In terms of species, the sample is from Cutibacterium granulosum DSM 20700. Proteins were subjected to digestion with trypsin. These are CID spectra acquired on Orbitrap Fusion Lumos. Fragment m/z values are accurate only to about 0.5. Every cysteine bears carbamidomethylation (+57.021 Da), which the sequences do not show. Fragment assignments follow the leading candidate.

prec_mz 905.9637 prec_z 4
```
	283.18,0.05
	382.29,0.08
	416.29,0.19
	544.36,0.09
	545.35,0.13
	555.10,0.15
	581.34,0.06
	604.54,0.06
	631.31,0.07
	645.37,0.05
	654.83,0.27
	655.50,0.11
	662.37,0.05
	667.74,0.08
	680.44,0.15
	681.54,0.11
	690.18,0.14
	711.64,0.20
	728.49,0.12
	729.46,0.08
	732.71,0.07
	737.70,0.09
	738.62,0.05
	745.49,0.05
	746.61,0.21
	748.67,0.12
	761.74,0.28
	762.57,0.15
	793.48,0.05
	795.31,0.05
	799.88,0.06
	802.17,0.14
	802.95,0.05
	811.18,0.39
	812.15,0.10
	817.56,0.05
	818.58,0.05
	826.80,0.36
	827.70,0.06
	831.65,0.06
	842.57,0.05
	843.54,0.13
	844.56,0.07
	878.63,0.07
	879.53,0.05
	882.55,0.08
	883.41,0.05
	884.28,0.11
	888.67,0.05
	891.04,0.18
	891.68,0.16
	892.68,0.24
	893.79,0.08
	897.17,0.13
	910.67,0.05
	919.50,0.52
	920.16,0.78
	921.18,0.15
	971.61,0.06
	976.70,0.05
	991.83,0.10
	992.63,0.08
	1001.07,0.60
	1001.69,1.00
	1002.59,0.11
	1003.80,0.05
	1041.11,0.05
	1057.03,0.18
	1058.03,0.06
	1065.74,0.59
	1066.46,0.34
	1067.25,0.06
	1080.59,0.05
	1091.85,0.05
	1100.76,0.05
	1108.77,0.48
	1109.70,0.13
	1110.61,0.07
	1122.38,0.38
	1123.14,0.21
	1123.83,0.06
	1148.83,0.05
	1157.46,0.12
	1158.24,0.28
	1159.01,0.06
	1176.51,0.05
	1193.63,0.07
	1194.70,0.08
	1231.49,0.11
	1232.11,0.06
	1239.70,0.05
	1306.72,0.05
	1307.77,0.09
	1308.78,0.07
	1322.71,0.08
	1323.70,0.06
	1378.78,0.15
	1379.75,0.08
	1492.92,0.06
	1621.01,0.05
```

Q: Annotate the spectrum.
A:
y4: 416.29
y5 +K: 544.36
y7 +AI: 728.49
y9 +QD: 971.61
y10 +H: 1108.77
y10++: 555.10
y11++ +V: 604.54
y15++: 826.80
y16++ +E: 891.04
y17++ +G: 919.50
y18++ +Y: 1001.07
y18+++: 667.74
y19++ +E: 1065.74
y20++ +L: 1122.38
y20+++: 748.67
y22++ +FA: 1231.49
b6: 581.34
b7 +V: 680.44
b12: 1307.77
b13 +A: 1378.78
b13++: 690.18
b14++ +L: 746.61
b15 +E: 1621.01
b15++: 811.18
b16++ +Y: 892.68
b20++: 1100.76
y12++ or b12++: 654.83
y8 or b8: 843.54
b21++ or y21++: 1157.46
y10 13C: 1109.70
b13 13C: 1379.75

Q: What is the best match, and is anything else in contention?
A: GKLPGQVYSETFALEYGEETLTVHQDAIKPGSR
ID confidence: 0.99